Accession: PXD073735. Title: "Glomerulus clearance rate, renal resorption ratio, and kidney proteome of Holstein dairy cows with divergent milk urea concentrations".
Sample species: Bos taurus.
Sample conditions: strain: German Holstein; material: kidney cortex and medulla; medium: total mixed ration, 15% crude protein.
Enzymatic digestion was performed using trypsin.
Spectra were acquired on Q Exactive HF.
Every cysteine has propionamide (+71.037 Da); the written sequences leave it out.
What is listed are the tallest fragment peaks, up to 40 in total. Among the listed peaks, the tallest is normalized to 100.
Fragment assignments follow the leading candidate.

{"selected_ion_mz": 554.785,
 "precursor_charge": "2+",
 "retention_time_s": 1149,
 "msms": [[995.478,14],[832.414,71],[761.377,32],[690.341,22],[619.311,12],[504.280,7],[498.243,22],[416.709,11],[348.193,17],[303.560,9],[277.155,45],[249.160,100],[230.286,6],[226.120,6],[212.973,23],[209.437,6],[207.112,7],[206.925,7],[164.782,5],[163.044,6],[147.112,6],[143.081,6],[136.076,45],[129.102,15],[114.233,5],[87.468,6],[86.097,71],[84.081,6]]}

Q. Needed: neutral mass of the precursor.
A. Neutral mass = 2 × (m/z − 1.00728) = 1107.555 Da.

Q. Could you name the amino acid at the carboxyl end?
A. Lysine (K)

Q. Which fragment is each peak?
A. 84.081 Imm-K-NH3 | 86.097 Imm-L/I | 129.102 y1-H2O | 136.076 Imm-Y | 143.081 int. AA | 147.112 y1 | 249.160 a2 | 277.155 b2 | 348.193 b3 | 416.709 y8(2+) | 498.243 y9(2+) | 504.280 y4 | 690.341 y6 | 761.377 y7 | 832.414 y8 | 995.478 y9

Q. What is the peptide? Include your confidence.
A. IYAAADNKDK
Confidence: firm

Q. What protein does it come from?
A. Allergen Bos d 2 (Q28133), residues 35 to 44 (shared; other genes: 1).

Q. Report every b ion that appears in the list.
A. b2 and b3.